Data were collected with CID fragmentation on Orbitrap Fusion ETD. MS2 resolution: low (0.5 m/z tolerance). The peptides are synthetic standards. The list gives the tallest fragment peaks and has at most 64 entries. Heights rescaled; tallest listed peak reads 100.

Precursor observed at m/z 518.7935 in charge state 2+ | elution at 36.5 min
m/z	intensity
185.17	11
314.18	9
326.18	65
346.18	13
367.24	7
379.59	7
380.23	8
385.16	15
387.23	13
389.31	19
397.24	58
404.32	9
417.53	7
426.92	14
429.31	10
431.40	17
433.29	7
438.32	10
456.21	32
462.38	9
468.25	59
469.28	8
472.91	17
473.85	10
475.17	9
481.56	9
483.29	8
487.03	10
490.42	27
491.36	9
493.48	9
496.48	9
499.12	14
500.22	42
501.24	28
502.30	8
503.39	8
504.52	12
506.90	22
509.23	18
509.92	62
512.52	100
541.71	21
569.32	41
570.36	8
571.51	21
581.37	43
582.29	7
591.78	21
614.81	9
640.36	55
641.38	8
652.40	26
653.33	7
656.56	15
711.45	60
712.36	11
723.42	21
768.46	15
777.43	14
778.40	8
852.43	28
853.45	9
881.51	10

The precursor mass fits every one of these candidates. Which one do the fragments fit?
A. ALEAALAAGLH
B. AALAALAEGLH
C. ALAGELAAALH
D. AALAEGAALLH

It's A: ALEAALAAGLH.

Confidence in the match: high, 99%
Ion assignments:
185.17 b2
314.18 b3
326.18 y3
367.24 b4-H2O
385.16 b4
397.24 y4
426.92 y9++
438.32 b5-H2O
456.21 b5
468.25 y5
469.28 y5 iso1
483.29 y10++
509.92 parent-H2O++
569.32 b6
570.36 b6 iso1
581.37 y6
582.29 y6 iso1
640.36 b7
641.38 b7 iso1
652.40 y7
653.33 y7 iso1
711.45 b8
712.36 b8 iso1
723.42 y8
768.46 b9
852.43 y9
853.45 y9 iso1
881.51 b10